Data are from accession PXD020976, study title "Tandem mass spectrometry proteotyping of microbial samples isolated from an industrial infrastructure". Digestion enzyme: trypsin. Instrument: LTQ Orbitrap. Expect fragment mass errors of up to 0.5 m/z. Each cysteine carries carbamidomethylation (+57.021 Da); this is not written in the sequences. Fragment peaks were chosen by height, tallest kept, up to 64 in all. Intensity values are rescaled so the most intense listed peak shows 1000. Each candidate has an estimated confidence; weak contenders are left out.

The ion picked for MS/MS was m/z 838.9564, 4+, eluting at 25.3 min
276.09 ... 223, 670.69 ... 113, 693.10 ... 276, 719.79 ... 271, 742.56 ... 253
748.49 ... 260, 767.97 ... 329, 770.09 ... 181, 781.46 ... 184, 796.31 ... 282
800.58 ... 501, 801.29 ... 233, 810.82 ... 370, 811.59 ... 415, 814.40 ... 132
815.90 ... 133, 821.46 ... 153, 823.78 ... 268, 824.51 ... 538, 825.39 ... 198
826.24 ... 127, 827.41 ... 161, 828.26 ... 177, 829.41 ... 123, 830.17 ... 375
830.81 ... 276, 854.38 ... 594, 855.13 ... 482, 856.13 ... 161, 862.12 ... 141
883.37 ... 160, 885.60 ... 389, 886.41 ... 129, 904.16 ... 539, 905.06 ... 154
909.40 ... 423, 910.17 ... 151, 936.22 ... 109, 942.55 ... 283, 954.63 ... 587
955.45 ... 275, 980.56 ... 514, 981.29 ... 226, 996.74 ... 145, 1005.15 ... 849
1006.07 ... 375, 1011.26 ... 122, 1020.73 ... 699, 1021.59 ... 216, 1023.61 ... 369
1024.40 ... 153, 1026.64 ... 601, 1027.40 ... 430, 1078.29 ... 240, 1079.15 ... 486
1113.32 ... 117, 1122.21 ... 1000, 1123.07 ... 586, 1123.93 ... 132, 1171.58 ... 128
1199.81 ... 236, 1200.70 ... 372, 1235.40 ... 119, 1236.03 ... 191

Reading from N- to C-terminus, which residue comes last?
The residue is arginine (R).

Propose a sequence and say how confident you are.
ATIKDVAALAGVSFTTVSHVINNTRPVNAETR
Probability: 99%

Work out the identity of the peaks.
276.09 = y2 | 670.69 = y18+++ | 693.10 = y12++ | 748.49 = y20+++ | 800.58 = y22+++ | 823.78 = b17++ | 824.51 = y23+++ | 862.12 = y24+++ | 885.60 = y25+++ | 904.16 = y16++ | 909.40 = y26+++ | 942.55 = y8 | 954.63 = b10 or y17++ | 980.56 = y28+++ | 1005.15 = y18++ | 1023.61 = y29+++ | 1122.21 = y20++ | 1171.58 = y21++ | 1236.03 = y23++

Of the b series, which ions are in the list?
b17.